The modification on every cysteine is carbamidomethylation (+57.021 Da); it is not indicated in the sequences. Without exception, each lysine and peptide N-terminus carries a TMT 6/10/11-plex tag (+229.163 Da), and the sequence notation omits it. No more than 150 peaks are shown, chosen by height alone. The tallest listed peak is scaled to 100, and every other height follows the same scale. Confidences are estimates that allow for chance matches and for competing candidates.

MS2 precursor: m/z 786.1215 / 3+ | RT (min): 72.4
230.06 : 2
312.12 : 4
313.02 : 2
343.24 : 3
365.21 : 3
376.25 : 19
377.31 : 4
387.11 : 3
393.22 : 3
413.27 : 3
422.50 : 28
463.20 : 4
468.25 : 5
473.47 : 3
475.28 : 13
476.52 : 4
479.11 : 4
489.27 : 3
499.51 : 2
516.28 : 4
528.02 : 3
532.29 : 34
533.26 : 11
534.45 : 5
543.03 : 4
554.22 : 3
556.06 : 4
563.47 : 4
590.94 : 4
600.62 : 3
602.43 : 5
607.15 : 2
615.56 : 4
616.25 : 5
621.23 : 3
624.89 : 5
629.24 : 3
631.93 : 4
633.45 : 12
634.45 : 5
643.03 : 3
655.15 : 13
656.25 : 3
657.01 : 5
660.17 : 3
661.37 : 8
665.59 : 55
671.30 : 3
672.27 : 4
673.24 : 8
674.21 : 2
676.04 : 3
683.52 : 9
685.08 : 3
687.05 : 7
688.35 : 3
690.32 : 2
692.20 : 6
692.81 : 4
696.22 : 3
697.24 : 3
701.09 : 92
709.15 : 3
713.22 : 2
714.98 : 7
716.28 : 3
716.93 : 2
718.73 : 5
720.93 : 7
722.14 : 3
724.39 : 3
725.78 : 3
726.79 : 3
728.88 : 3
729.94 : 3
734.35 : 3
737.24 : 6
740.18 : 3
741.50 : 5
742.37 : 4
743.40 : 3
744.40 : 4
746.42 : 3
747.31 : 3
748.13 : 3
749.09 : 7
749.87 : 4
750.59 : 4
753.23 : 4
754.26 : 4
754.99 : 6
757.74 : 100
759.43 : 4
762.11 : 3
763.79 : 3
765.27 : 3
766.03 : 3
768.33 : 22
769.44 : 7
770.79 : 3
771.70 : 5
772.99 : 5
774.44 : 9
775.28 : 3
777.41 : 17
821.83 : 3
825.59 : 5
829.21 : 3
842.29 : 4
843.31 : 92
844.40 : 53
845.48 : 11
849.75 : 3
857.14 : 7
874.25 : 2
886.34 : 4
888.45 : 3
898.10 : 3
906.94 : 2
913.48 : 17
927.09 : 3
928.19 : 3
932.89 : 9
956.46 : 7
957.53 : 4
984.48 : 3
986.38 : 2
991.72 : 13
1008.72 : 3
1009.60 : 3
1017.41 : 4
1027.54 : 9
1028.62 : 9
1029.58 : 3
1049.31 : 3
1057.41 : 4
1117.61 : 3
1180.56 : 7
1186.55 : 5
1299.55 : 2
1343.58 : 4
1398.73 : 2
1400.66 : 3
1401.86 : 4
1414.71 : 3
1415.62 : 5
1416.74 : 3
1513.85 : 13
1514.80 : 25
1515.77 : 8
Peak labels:
  343.24 b1
  376.25 y1
  377.31 y1 isotope
  422.50 y6^2+
  475.28 y2
  532.29 y3
  533.26 y3 isotope
  633.45 y4
  634.45 y4 isotope
  665.59 b10^2+
  672.27 b4
  701.09 b11^2+
  746.42 y5
  757.74 b12^2+
  843.31 y6 or y14^2+
  913.48 b15^2+
  932.89 b16-18^2+ or b16-17^2+
  1027.54 y8
  1400.66 b11
  1513.85 b12
What it could be:
* ISLETNNNDVAIPLTGVK 99%
Error: +0.5 ppm
Share of listed intensity explained: 45%
Bond coverage: 10 of 17
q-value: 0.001
Protein match: Low-density lipoprotein receptor-related protein 5 (LRP5, O75197)
Position in protein: 658-675
Organism: Homo sapiens
Residues whose order the peaks leave open: S2-E4, T5-V10

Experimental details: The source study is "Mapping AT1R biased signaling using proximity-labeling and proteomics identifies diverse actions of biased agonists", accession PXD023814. The sample under study is from Homo sapiens. Conditions of this sample: material: cells (streptavidin-enriched proximity-labeled proteins); genotype: doxycycline-inducible AT1R-APEX overexpression; extract: biotin-streptavidin enrichment; method: TMT multiplexed labeling, Orbitrap. Cleaved with trypsin. Method used for fragmentation: CID. Fragment tolerance: 0.5 m/z.